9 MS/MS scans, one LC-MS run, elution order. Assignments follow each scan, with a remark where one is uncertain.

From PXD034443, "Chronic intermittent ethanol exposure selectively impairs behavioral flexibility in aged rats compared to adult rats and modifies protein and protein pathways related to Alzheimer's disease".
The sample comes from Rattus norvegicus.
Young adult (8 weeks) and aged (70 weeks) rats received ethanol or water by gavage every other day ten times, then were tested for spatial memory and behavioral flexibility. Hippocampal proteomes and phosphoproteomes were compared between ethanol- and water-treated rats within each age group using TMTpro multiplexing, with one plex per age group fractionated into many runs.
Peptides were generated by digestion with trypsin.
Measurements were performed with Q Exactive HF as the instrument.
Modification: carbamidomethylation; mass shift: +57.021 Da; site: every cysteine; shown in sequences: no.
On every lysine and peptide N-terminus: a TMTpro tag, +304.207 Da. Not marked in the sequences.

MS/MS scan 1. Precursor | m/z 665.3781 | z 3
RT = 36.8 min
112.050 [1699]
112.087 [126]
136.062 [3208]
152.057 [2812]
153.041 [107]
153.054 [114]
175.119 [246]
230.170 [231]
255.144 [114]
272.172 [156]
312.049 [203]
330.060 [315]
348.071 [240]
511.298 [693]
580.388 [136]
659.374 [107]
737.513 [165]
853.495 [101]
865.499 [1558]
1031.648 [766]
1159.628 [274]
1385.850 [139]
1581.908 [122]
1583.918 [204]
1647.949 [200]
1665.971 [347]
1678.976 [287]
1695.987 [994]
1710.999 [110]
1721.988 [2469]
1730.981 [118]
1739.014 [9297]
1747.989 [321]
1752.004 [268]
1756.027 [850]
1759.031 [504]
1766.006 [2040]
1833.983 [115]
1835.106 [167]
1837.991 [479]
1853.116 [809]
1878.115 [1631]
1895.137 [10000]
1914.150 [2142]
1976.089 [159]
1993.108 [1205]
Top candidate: KGPAS[Phospho]PTRPAAPR
Assignment confidence: 85%
Alternatives: another sequence or form 15%
Error: +0.3 ppm
Fragment ions:
112.050 [1699] [unknown]
112.087 [126] [imm(R-NH3)]
136.062 [3208] [unknown]
152.057 [2812] [unknown]
153.041 [107] [unknown]
153.054 [114] [unknown]
175.119 [246] [y1]
230.170 [231] [unknown]
255.144 [114] [y2-NH3]
272.172 [156] [y2]
312.049 [203] [unknown]
330.060 [315] [unknown]
348.071 [240] [unknown]
511.298 [693] [y5]
580.388 [136] [unknown]
659.374 [107] [parent-H2O+++]
737.513 [165] [b1]
853.495 [101] [unknown]
865.499 [1558] [y8]
1031.648 [766] [b5-H3PO4]
1159.628 [274] [y12-H3PO4]
1385.850 [139] [b8-H3PO4]
1581.908 [122] [unknown]
1583.918 [204] [unknown]
1647.949 [200] [unknown]
1665.971 [347] [unknown]
1678.976 [287] [unknown]
1695.987 [994] [unknown]
1710.999 [110] [unknown]
1721.988 [2469] [unknown]
1730.981 [118] [unknown]
1739.014 [9297] [unknown]
1747.989 [321] [unknown]
1752.004 [268] [unknown]
1756.027 [850] [unknown]
1759.031 [504] [unknown]
1766.006 [2040] [unknown]
1833.983 [115] [unknown]
1835.106 [167] [unknown]
1837.991 [479] [unknown]
1853.116 [809] [unknown]
1878.115 [1631] [unknown]
1895.137 [10000] [unknown]
1914.150 [2142] [unknown]
1976.089 [159] [unknown]
1993.108 [1205] [unknown]

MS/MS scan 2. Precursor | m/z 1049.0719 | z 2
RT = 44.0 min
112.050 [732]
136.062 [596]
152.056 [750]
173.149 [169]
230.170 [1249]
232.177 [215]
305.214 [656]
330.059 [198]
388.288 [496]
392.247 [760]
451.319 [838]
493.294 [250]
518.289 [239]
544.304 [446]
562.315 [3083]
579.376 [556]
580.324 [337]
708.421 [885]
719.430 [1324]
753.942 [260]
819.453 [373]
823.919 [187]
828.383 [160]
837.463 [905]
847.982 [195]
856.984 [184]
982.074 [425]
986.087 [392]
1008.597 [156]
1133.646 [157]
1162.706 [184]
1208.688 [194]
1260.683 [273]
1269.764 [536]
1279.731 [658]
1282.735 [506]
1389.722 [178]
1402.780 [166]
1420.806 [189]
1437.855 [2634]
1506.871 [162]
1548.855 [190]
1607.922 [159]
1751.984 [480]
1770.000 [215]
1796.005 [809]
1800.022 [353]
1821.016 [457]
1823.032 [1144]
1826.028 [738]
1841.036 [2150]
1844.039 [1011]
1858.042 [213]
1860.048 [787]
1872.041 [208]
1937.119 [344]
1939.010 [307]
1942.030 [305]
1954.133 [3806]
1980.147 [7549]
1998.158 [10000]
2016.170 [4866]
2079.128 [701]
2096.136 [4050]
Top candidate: STS[Phospho]PAKEEQK
Assignment confidence: 99%
Error: -2.1 ppm
Fragment ions:
112.050 [732] [unknown]
136.062 [596] [unknown]
152.056 [750] [unknown]
173.149 [169] [unknown]
230.170 [1249] [unknown]
232.177 [215] [unknown]
305.214 [656] [intact tag]
330.059 [198] [unknown]
388.288 [496] [unknown]
392.247 [760] [b1]
451.319 [838] [y1]
493.294 [250] [b2]
518.289 [239] [unknown]
544.304 [446] [unknown]
562.315 [3083] [b3-H3PO4]
579.376 [556] [y2]
580.324 [337] [unknown]
708.421 [885] [y3]
719.430 [1324] [y7++]
753.942 [260] [y8-H3PO4++]
819.453 [373] [y4-H2O]
823.919 [187] [b9++]
828.383 [160] [b5]
837.463 [905] [y4]
847.982 [195] [unknown]
856.984 [184] [unknown]
982.074 [425] [unknown]
986.087 [392] [unknown]
1008.597 [156] [unknown]
1133.646 [157] [unknown]
1162.706 [184] [b6-H3PO4]
1208.688 [194] [unknown]
1260.683 [273] [b6]
1269.764 [536] [y5]
1279.731 [658] [unknown]
1282.735 [506] [unknown]
1389.722 [178] [b7]
1402.780 [166] [unknown]
1420.806 [189] [unknown]
1437.855 [2634] [y7]
1506.871 [162] [y8-H3PO4]
1548.855 [190] [b9-H3PO4]
1607.922 [159] [y9-H3PO4]
1751.984 [480] [unknown]
1770.000 [215] [unknown]
1796.005 [809] [unknown]
1800.022 [353] [unknown]
1821.016 [457] [unknown]
1823.032 [1144] [unknown]
1826.028 [738] [unknown]
1841.036 [2150] [unknown]
1844.039 [1011] [unknown]
1858.042 [213] [unknown]
1860.048 [787] [unknown]
1872.041 [208] [unknown]
1937.119 [344] [unknown]
1939.010 [307] [unknown]
1942.030 [305] [unknown]
1954.133 [3806] [unknown]
1980.147 [7549] [unknown]
1998.158 [10000] [unknown]
2016.170 [4866] [unknown]
2079.128 [701] [unknown]
2096.136 [4050] [unknown]

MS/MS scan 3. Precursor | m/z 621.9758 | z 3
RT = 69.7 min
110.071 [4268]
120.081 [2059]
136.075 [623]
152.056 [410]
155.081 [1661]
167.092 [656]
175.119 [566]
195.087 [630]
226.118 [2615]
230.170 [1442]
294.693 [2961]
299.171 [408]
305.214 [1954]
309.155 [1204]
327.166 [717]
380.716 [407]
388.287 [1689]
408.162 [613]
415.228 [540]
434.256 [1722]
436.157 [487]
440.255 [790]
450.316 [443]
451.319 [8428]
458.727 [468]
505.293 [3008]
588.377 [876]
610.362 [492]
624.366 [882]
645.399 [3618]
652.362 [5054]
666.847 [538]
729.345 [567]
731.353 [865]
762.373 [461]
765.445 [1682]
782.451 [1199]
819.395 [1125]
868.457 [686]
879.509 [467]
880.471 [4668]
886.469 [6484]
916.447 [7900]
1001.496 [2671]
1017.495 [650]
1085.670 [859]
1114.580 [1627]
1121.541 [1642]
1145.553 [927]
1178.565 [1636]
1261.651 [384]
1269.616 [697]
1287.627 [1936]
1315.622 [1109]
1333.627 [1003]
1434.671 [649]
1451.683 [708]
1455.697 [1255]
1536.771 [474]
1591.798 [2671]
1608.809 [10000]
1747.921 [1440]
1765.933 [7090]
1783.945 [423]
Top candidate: EAFLN[Deamidated]GS[Phospho]DGHK
Assignment confidence: 90%
Error: -0.3 ppm
Fragment ions:
110.071 [4268] [imm(H)]
120.081 [2059] [imm(F)]
136.075 [623] [unknown]
152.056 [410] [unknown]
155.081 [1661] [unknown]
167.092 [656] [int. GH-CO]
175.119 [566] [unknown]
195.087 [630] [int. GH]
226.118 [2615] [unknown]
230.170 [1442] [unknown]
294.693 [2961] [y2++]
299.171 [408] [unknown]
305.214 [1954] [intact tag]
309.155 [1204] [unknown]
327.166 [717] [unknown]
380.716 [407] [y4++]
388.287 [1689] [unknown]
408.162 [613] [unknown]
415.228 [540] [y5-H3PO4++]
434.256 [1722] [b1]
436.157 [487] [unknown]
440.255 [790] [unknown]
450.316 [443] [unknown]
451.319 [8428] [y1]
458.727 [468] [unknown]
505.293 [3008] [b2]
588.377 [876] [y2]
610.362 [492] [unknown]
624.366 [882] [a3]
645.399 [3618] [y3]
652.362 [5054] [b3]
666.847 [538] [y10-H3PO4++]
729.345 [567] [unknown]
731.353 [865] [unknown]
762.373 [461] [unknown]
765.445 [1682] [b4]
782.451 [1199] [unknown]
819.395 [1125] [unknown]
868.457 [686] [unknown]
879.509 [467] [unknown]
880.471 [4668] [b5]
886.469 [6484] [y6-H3PO4]
916.447 [7900] [unknown]
1001.496 [2671] [y7-H3PO4]
1017.495 [650] [unknown]
1085.670 [859] [unknown]
1114.580 [1627] [y8-H3PO4]
1121.541 [1642] [b8-H3PO4]
1145.553 [927] [unknown]
1178.565 [1636] [b9-H3PO4]
1261.651 [384] [y9-H3PO4]
1269.616 [697] [unknown]
1287.627 [1936] [unknown]
1315.622 [1109] [b10-H3PO4]
1333.627 [1003] [unknown]
1434.671 [649] [unknown]
1451.683 [708] [unknown]
1455.697 [1255] [unknown]
1536.771 [474] [unknown]
1591.798 [2671] [unknown]
1608.809 [10000] [unknown]
1747.921 [1440] [unknown]
1765.933 [7090] [unknown]
1783.945 [423] [unknown]

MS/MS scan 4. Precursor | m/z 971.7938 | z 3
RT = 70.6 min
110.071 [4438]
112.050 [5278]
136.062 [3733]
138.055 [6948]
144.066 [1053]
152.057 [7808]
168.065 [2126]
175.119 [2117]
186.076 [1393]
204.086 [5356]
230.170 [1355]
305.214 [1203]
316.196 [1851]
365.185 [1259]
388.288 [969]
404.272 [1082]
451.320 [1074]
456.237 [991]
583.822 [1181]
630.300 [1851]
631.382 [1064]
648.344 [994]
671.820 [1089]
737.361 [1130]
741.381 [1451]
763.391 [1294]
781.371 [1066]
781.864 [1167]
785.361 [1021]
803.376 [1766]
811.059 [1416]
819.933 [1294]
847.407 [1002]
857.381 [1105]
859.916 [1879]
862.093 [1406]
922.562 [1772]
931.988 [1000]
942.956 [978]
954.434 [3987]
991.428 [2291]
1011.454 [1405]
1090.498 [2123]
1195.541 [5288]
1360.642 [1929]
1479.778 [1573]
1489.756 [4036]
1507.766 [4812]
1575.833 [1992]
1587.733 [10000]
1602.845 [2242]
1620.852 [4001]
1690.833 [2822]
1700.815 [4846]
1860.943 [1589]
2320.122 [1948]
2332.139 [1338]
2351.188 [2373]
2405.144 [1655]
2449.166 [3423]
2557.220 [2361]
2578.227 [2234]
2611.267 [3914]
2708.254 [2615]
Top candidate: SRT[Phospho]LSQSSESGTLPSGPPGHTMEVS
Assignment confidence: 45%
Alternatives: S[Phospho]RTLSQSSESGTLPSGPPGHTMEVS 40%; another sequence or form 15%
Fragment ions for the leading candidate:
110.071 [4438] [imm(H)]
112.050 [5278] [unknown]
136.062 [3733] [unknown]
138.055 [6948] [unknown]
144.066 [1053] [unknown]
152.057 [7808] [unknown]
168.065 [2126] [unknown]
175.119 [2117] [unknown]
186.076 [1393] [unknown]
204.086 [5356] [unknown]
230.170 [1355] [unknown]
305.214 [1203] [intact tag]
316.196 [1851] [b3-H3PO4++]
365.185 [1259] [b3++]
388.288 [969] [unknown]
404.272 [1082] [unknown]
451.320 [1074] [unknown]
456.237 [991] [b5-H2O++]
583.822 [1181] [unknown]
630.300 [1851] [unknown]
631.382 [1064] [b3-H3PO4]
648.344 [994] [unknown]
671.820 [1089] [b9-H2O++]
737.361 [1130] [unknown]
741.381 [1451] [unknown]
763.391 [1294] [unknown]
781.371 [1066] [unknown]
781.864 [1167] [unknown]
785.361 [1021] [unknown]
803.376 [1766] [b12++]
811.059 [1416] [unknown]
819.933 [1294] [unknown]
847.407 [1002] [unknown]
857.381 [1105] [y8]
859.916 [1879] [b13++]
862.093 [1406] [unknown]
922.562 [1772] [unknown]
931.988 [1000] [unknown]
942.956 [978] [b15-H2O++]
954.434 [3987] [y9]
991.428 [2291] [unknown]
1011.454 [1405] [y10]
1090.498 [2123] [unknown]
1195.541 [5288] [y12]
1360.642 [1929] [b9]
1479.778 [1573] [unknown]
1489.756 [4036] [unknown]
1507.766 [4812] [b12-H3PO4]
1575.833 [1992] [unknown]
1587.733 [10000] [b12-H2O]
1602.845 [2242] [unknown]
1620.852 [4001] [b13-H3PO4]
1690.833 [2822] [unknown]
1700.815 [4846] [b13-H2O]
1860.943 [1589] [unknown]
2320.122 [1948] [unknown]
2332.139 [1338] [unknown]
2351.188 [2373] [b21-H3PO4]
2405.144 [1655] [unknown]
2449.166 [3423] [b21]
2557.220 [2361] [unknown]
2578.227 [2234] [unknown]
2611.267 [3914] [b23-H3PO4]
2708.254 [2615] [unknown]

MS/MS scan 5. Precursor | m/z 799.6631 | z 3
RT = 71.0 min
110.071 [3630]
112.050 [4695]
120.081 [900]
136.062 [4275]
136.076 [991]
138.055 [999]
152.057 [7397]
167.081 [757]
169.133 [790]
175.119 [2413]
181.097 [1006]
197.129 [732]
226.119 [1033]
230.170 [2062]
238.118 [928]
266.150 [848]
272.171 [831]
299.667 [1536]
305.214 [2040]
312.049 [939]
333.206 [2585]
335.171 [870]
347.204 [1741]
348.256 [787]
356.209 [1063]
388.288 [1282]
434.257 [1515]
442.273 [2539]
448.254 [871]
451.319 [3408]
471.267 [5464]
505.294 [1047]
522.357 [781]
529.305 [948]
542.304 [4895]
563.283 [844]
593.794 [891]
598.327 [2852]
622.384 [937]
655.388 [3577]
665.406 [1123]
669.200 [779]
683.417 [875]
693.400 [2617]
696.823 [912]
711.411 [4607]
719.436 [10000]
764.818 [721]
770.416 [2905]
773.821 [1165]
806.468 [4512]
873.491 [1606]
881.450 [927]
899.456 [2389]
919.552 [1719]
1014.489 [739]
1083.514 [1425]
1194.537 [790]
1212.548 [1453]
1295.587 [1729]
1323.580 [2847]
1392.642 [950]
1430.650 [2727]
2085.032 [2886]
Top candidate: HSS[Phospho]LPT[Phospho]ES[Phospho]DEDIAPAQR
Assignment confidence: 95%
Error: +0.6 ppm
Fragment ions:
110.071 [3630] [imm(H)]
112.050 [4695] [unknown]
120.081 [900] [unknown]
136.062 [4275] [unknown]
136.076 [991] [unknown]
138.055 [999] [unknown]
152.057 [7397] [unknown]
167.081 [757] [unknown]
169.133 [790] [unknown]
175.119 [2413] [y1]
181.097 [1006] [unknown]
197.129 [732] [unknown]
226.119 [1033] [unknown]
230.170 [2062] [unknown]
238.118 [928] [unknown]
266.150 [848] [unknown]
272.171 [831] [unknown]
299.667 [1536] [b3-H3PO4++]
305.214 [2040] [intact tag]
312.049 [939] [unknown]
333.206 [2585] [unknown]
335.171 [870] [unknown]
347.204 [1741] [unknown]
348.256 [787] [unknown]
356.209 [1063] [b4-H3PO4++]
388.288 [1282] [unknown]
434.257 [1515] [unknown]
442.273 [2539] [b1]
448.254 [871] [unknown]
451.319 [3408] [unknown]
471.267 [5464] [y4]
505.294 [1047] [unknown]
522.357 [781] [unknown]
529.305 [948] [b2]
542.304 [4895] [y5]
563.283 [844] [unknown]
593.794 [891] [unknown]
598.327 [2852] [b3-H3PO4]
622.384 [937] [unknown]
655.388 [3577] [y6]
665.406 [1123] [unknown]
669.200 [779] [unknown]
683.417 [875] [unknown]
693.400 [2617] [unknown]
696.823 [912] [unknown]
711.411 [4607] [b4-H3PO4]
719.436 [10000] [unknown]
764.818 [721] [unknown]
770.416 [2905] [y7]
773.821 [1165] [unknown]
806.468 [4512] [unknown]
873.491 [1606] [unknown]
881.450 [927] [y8-H2O]
899.456 [2389] [y8]
919.552 [1719] [unknown]
1014.489 [739] [y9]
1083.514 [1425] [y10-H3PO4]
1194.537 [790] [unknown]
1212.548 [1453] [y11-H3PO4]
1295.587 [1729] [unknown]
1323.580 [2847] [unknown]
1392.642 [950] [unknown]
1430.650 [2727] [unknown]
2085.032 [2886] [unknown]

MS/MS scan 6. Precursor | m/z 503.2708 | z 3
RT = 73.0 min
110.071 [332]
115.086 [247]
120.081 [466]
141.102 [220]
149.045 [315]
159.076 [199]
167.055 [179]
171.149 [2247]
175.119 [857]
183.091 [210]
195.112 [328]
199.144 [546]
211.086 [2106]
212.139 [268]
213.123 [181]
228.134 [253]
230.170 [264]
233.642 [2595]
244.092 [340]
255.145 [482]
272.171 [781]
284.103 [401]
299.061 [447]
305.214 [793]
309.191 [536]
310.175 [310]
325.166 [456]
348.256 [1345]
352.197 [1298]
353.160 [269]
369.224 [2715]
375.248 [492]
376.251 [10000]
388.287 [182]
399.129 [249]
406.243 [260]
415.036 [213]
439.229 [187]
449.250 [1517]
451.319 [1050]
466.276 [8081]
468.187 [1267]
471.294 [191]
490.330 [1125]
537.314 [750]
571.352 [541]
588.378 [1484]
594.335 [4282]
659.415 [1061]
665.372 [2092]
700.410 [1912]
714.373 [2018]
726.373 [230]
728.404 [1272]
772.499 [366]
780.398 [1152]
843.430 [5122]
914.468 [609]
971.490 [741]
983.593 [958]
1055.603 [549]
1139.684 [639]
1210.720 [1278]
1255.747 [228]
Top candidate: APS[Dehydrated]WDAGAPPPR
Assignment confidence: 85%
Alternatives: another sequence or form 15%
Error: +0.1 ppm
Fragment ions:
110.071 [332] [unknown]
115.086 [247] [unknown]
120.081 [466] [unknown]
141.102 [220] [unknown]
149.045 [315] [unknown]
159.076 [199] [unknown]
167.055 [179] [unknown]
171.149 [2247] [unknown]
175.119 [857] [y1]
183.091 [210] [unknown]
195.112 [328] [int. PP]
199.144 [546] [unknown]
211.086 [2106] [unknown]
212.139 [268] [unknown]
213.123 [181] [unknown]
228.134 [253] [unknown]
230.170 [264] [unknown]
233.642 [2595] [y4++]
244.092 [340] [int. DAG]
255.145 [482] [y2-NH3]
272.171 [781] [y2]
284.103 [401] [unknown]
299.061 [447] [unknown]
305.214 [793] [intact tag]
309.191 [536] [unknown]
310.175 [310] [unknown]
325.166 [456] [unknown]
348.256 [1345] [a1]
352.197 [1298] [y3-NH3]
353.160 [269] [int. PS[Dehydrated]W]
369.224 [2715] [y3]
375.248 [492] [unknown]
376.251 [10000] [b1]
388.287 [182] [unknown]
399.129 [249] [unknown]
406.243 [260] [unknown]
415.036 [213] [unknown]
439.229 [187] [unknown]
449.250 [1517] [y4-NH3]
451.319 [1050] [unknown]
466.276 [8081] [y4]
468.187 [1267] [int. PS[Dehydrated]WD]
471.294 [191] [unknown]
490.330 [1125] [unknown]
537.314 [750] [y5]
571.352 [541] [unknown]
588.378 [1484] [unknown]
594.335 [4282] [y6]
659.415 [1061] [unknown]
665.372 [2092] [y7]
700.410 [1912] [a4]
714.373 [2018] [unknown]
726.373 [230] [unknown]
728.404 [1272] [b4]
772.499 [366] [unknown]
780.398 [1152] [y8]
843.430 [5122] [b5]
914.468 [609] [b6]
971.490 [741] [b7]
983.593 [958] [unknown]
1055.603 [549] [unknown]
1139.684 [639] [unknown]
1210.720 [1278] [unknown]
1255.747 [228] [unknown]

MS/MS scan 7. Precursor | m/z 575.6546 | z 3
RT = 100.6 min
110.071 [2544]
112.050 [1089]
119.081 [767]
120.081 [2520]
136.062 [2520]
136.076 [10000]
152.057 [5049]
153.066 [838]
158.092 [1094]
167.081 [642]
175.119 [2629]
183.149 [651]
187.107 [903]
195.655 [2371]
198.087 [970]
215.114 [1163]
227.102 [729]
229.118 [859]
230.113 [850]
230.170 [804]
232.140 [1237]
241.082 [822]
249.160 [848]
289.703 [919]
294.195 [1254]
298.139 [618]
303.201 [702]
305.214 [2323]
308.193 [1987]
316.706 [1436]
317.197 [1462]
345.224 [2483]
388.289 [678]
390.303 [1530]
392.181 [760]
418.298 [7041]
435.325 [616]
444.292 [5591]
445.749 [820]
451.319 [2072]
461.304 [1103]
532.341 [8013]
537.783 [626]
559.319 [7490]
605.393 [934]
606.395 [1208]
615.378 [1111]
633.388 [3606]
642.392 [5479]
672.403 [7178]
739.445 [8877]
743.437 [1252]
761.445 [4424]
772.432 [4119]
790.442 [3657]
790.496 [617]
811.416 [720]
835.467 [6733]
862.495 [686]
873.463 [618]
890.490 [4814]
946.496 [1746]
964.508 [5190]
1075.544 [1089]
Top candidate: INTQEYLDVLGR
Assignment confidence: 99%
Error: -0.6 ppm
Fragment ions:
110.071 [2544] [unknown]
112.050 [1089] [unknown]
119.081 [767] [unknown]
120.081 [2520] [unknown]
136.062 [2520] [unknown]
136.076 [10000] [imm(Y)]
152.057 [5049] [unknown]
153.066 [838] [unknown]
158.092 [1094] [y1-NH3]
167.081 [642] [unknown]
175.119 [2629] [y1]
183.149 [651] [unknown]
187.107 [903] [unknown]
195.655 [2371] [unknown]
198.087 [970] [unknown]
215.114 [1163] [y2-NH3]
227.102 [729] [unknown]
229.118 [859] [int. LD]
230.113 [850] [int. TQ]
230.170 [804] [unknown]
232.140 [1237] [y2]
241.082 [822] [unknown]
249.160 [848] [unknown]
289.703 [919] [unknown]
294.195 [1254] [unknown]
298.139 [618] [unknown]
303.201 [702] [unknown]
305.214 [2323] [intact tag]
308.193 [1987] [unknown]
316.706 [1436] [unknown]
317.197 [1462] [unknown]
345.224 [2483] [y3]
388.289 [678] [unknown]
390.303 [1530] [a1]
392.181 [760] [int. YLD]
418.298 [7041] [b1]
435.325 [616] [unknown]
444.292 [5591] [y4]
445.749 [820] [unknown]
451.319 [2072] [unknown]
461.304 [1103] [unknown]
532.341 [8013] [b2]
537.783 [626] [y9-H2O++]
559.319 [7490] [y5]
605.393 [934] [a3]
606.395 [1208] [unknown]
615.378 [1111] [b3-H2O]
633.388 [3606] [b3]
642.392 [5479] [unknown]
672.403 [7178] [y6]
739.445 [8877] [unknown]
743.437 [1252] [b4-H2O]
761.445 [4424] [b4]
772.432 [4119] [unknown]
790.442 [3657] [unknown]
790.496 [617] [unknown]
811.416 [720] [unknown]
835.467 [6733] [y7]
862.495 [686] [a5]
873.463 [618] [b5-NH3]
890.490 [4814] [b5]
946.496 [1746] [y8-H2O]
964.508 [5190] [y8]
1075.544 [1089] [y9-NH3]

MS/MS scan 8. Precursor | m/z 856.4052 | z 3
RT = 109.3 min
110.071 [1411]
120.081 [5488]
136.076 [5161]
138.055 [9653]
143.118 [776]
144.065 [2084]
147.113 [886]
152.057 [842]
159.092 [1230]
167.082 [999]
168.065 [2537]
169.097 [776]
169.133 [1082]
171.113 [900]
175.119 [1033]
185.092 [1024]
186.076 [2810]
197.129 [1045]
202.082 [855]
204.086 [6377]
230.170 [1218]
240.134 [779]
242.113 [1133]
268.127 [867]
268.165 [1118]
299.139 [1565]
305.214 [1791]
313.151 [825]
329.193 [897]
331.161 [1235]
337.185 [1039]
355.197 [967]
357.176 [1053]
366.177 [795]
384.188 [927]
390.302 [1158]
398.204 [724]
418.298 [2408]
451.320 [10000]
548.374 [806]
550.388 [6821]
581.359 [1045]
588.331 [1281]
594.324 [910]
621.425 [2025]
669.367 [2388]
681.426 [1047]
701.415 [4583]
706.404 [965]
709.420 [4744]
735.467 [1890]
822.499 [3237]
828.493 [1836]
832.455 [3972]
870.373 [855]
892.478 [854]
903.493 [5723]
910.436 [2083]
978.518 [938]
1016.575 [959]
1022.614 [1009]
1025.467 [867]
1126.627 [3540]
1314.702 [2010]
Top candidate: GPELMAIEGLEN[Deamidated]GDS[Phospho]PATAGPR
Assignment confidence: 80%
Alternatives: another sequence or form 20%
Fragment ions:
110.071 [1411] [unknown]
120.081 [5488] [unknown]
136.076 [5161] [unknown]
138.055 [9653] [unknown]
143.118 [776] [unknown]
144.065 [2084] [unknown]
147.113 [886] [unknown]
152.057 [842] [unknown]
159.092 [1230] [unknown]
167.082 [999] [unknown]
168.065 [2537] [unknown]
169.097 [776] [unknown]
169.133 [1082] [unknown]
171.113 [900] [unknown]
175.119 [1033] [y1]
185.092 [1024] [unknown]
186.076 [2810] [unknown]
197.129 [1045] [unknown]
202.082 [855] [unknown]
204.086 [6377] [unknown]
230.170 [1218] [unknown]
240.134 [779] [unknown]
242.113 [1133] [unknown]
268.127 [867] [unknown]
268.165 [1118] [unknown]
299.139 [1565] [unknown]
305.214 [1791] [intact tag]
313.151 [825] [unknown]
329.193 [897] [y3]
331.161 [1235] [unknown]
337.185 [1039] [unknown]
355.197 [967] [unknown]
357.176 [1053] [unknown]
366.177 [795] [unknown]
384.188 [927] [unknown]
390.302 [1158] [unknown]
398.204 [724] [unknown]
418.298 [2408] [unknown]
451.320 [10000] [unknown]
548.374 [806] [unknown]
550.388 [6821] [unknown]
581.359 [1045] [unknown]
588.331 [1281] [b3]
594.324 [910] [unknown]
621.425 [2025] [unknown]
669.367 [2388] [y7]
681.426 [1047] [unknown]
701.415 [4583] [b4]
706.404 [965] [unknown]
709.420 [4744] [unknown]
735.467 [1890] [unknown]
822.499 [3237] [unknown]
828.493 [1836] [unknown]
832.455 [3972] [b5]
870.373 [855] [unknown]
892.478 [854] [unknown]
903.493 [5723] [b6]
910.436 [2083] [y10-H3PO4]
978.518 [938] [unknown]
1016.575 [959] [b7]
1022.614 [1009] [unknown]
1025.467 [867] [y11-H3PO4]
1126.627 [3540] [unknown]
1314.702 [2010] [unknown]

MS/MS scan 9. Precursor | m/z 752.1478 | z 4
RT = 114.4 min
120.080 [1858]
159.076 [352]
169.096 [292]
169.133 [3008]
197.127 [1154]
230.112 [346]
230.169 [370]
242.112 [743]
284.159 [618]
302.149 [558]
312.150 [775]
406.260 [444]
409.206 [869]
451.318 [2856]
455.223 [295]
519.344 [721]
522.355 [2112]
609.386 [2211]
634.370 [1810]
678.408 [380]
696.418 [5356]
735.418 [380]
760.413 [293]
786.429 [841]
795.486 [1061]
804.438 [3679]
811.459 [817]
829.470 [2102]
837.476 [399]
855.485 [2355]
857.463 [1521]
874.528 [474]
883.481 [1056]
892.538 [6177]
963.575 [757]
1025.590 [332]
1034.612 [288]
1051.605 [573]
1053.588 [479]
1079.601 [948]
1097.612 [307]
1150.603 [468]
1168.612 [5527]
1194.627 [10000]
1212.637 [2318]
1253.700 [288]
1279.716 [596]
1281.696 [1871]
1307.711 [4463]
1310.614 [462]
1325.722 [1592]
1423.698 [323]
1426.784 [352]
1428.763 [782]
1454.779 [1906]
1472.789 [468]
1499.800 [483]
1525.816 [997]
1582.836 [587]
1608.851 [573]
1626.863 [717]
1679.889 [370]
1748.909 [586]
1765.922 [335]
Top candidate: TIDTS[Phospho]PPVDIFATASAAAPVSSAK
Assignment confidence: 98%
Error: -1.1 ppm
Fragment ions:
120.080 [1858] [imm(F)]
159.076 [352] [int. AS]
169.096 [292] [int. AP]
169.133 [3008] [int. PV-CO]
197.127 [1154] [int. PV]
230.112 [346] [int. ASA]
230.169 [370] [unknown]
242.112 [743] [unknown]
284.159 [618] [int. PVS]
302.149 [558] [unknown]
312.150 [775] [unknown]
406.260 [444] [b1]
409.206 [869] [int. PPVD]
451.318 [2856] [y1]
455.223 [295] [unknown]
519.344 [721] [b2]
522.355 [2112] [y2]
609.386 [2211] [y3]
634.370 [1810] [b3]
678.408 [380] [y4-H2O]
696.418 [5356] [y4]
735.418 [380] [b4]
760.413 [293] [unknown]
786.429 [841] [unknown]
795.486 [1061] [y5]
804.438 [3679] [b5-H3PO4]
811.459 [817] [unknown]
829.470 [2102] [unknown]
837.476 [399] [unknown]
855.485 [2355] [unknown]
857.463 [1521] [unknown]
874.528 [474] [y6-H2O]
883.481 [1056] [unknown]
892.538 [6177] [y6]
963.575 [757] [y7]
1025.590 [332] [unknown]
1034.612 [288] [y8]
1051.605 [573] [unknown]
1053.588 [479] [unknown]
1079.601 [948] [unknown]
1097.612 [307] [b8-H3PO4]
1150.603 [468] [unknown]
1168.612 [5527] [unknown]
1194.627 [10000] [unknown]
1212.637 [2318] [b9-H3PO4]
1253.700 [288] [unknown]
1279.716 [596] [unknown]
1281.696 [1871] [unknown]
1307.711 [4463] [unknown]
1310.614 [462] [b9]
1325.722 [1592] [b10-H3PO4]
1423.698 [323] [b10]
1426.784 [352] [unknown]
1428.763 [782] [unknown]
1454.779 [1906] [unknown]
1472.789 [468] [b11-H3PO4]
1499.800 [483] [unknown]
1525.816 [997] [unknown]
1582.836 [587] [unknown]
1608.851 [573] [unknown]
1626.863 [717] [unknown]
1679.889 [370] [unknown]
1748.909 [586] [unknown]
1765.922 [335] [unknown]